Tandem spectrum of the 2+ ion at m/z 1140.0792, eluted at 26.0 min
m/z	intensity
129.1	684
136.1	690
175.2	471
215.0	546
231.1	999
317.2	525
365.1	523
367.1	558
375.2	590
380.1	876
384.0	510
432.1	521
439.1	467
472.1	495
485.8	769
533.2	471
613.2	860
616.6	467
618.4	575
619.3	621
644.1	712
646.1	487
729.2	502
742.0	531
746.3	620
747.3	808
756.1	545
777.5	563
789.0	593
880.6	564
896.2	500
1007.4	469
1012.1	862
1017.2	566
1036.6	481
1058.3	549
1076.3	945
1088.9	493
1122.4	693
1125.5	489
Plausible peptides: {"KHVDVQFYTEVGEITTDLGK": "good, 90%"}
Molecular formula: C102H159N25O34
Monoisotopic mass: 2278.1481 Da
Intensity explained: 23%
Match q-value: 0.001
Taxon: Drosophila melanogaster
Residues whose order the peaks leave open: D4-E13, I14-T15, L18-K20
Ions assigned:
129.1	684	y1-H2O
136.1	690	immonium Y
175.2	471	?
215.0	546	?
231.1	999	?
317.2	525	y3
365.1	523	b3
367.1	558	?
375.2	590	?
380.1	876	?
384.0	510	?
432.1	521	y4
439.1	467	?
472.1	495	?
485.8	769	?
533.2	471	y5
613.2	860	?
616.6	467	?
618.4	575	?
619.3	621	?
644.1	712	?
646.1	487	?
729.2	502	?
742.0	531	?
746.3	620	?
747.3	808	y7
756.1	545	?
777.5	563	?
789.0	593	?
880.6	564	?
896.2	500	?
1007.4	469	y18++
1012.1	862	?
1017.2	566	?
1036.6	481	?
1058.3	549	?
1076.3	945	y19++
1088.9	493	?
1122.4	693	?
1125.5	489	?

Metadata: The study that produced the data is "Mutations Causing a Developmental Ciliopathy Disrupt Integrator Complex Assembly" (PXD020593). Organisms in this study: Drosophila melanogaster and Homo sapiens. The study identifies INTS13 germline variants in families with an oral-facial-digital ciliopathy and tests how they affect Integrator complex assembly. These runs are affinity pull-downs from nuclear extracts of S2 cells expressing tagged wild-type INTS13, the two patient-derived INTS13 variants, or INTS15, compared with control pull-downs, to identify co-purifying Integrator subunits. Sample details: strain: S2. The peptides result from digestion with trypsin. Instrument = Orbitrap Fusion. Low-resolution MS/MS; allow 0.5 m/z on fragment masses.